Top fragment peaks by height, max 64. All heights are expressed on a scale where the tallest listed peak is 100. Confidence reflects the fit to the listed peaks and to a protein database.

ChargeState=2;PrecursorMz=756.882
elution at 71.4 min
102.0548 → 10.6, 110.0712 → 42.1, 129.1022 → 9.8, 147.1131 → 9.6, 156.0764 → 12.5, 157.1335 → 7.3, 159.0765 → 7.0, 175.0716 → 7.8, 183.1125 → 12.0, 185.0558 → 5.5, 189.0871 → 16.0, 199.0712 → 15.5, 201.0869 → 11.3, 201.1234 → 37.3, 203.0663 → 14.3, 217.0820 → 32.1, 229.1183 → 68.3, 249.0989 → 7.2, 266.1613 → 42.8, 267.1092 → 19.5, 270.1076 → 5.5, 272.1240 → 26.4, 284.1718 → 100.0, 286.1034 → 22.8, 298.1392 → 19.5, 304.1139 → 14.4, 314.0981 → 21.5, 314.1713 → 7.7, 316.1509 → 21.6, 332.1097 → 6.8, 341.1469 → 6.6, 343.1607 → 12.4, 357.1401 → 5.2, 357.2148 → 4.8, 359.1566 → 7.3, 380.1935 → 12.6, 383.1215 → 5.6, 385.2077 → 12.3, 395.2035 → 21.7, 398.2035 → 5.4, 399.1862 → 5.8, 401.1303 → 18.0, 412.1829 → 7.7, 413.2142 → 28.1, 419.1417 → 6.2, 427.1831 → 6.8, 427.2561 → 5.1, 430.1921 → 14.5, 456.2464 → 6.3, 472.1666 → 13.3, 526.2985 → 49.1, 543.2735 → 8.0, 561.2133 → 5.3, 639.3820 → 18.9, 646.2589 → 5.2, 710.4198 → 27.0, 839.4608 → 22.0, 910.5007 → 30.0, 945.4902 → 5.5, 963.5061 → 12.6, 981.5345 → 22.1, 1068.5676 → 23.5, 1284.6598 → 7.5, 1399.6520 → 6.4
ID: IDSESAAEAILEHK (0.99)
Modified residues: none
Chemical formula: C64H105N17O25
Cleavages seen: 12 of 13
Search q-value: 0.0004
Measured neutral mass: 1511.749 Da
What each peak is: 147.1131 y1, 284.1718 y2, 413.2142 y3, 526.2985 y4, 639.3820 y5, 710.4198 y6, 839.4608 y7, 910.5007 y8, 981.5345 y9, 1068.5676 y10, 229.1183 b2, 316.1509 b3, 129.1022 y1-18, 266.1613 y2-18, 395.2035 y3-18, 298.1392 b3-18, 427.1831 b4-18, 201.1234 a2, 159.0765 int(SA), 175.0716 int(DS-28), 185.0558 int(DS-18), 189.0871 int(SE-28), 199.0712 int(SE-18), 201.0869 int(AE), 203.0663 int(DS), 217.0820 int(SE), 249.0989 int(EH-18), 267.1092 int(EH), 272.1240 int(AAE), 286.1034 int(SES-18), 304.1139 int(SES), 314.0981 int(DSE-18), 314.1713 int(EAI), 332.1097 int(DSE), 343.1607 int(AAEA), 359.1566 int(ESAA), 380.1935 int(LEH), 385.2077 int(AEAI), 419.1417 int(DSES), 427.2561 int(EAIL), 102.0548 E immonium, 110.0712 H immonium

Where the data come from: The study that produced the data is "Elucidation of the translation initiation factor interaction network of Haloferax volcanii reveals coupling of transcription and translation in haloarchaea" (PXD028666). Sampled organism(s): Haloferax volcanii. Sample details: material: cytoplasmic extract, nickel affinity eluate; extract: His6-tag co-affinity isolation, tryptic digest. Protein digestion was performed with trypsin. Instrument: LTQ Orbitrap Velos, HCD.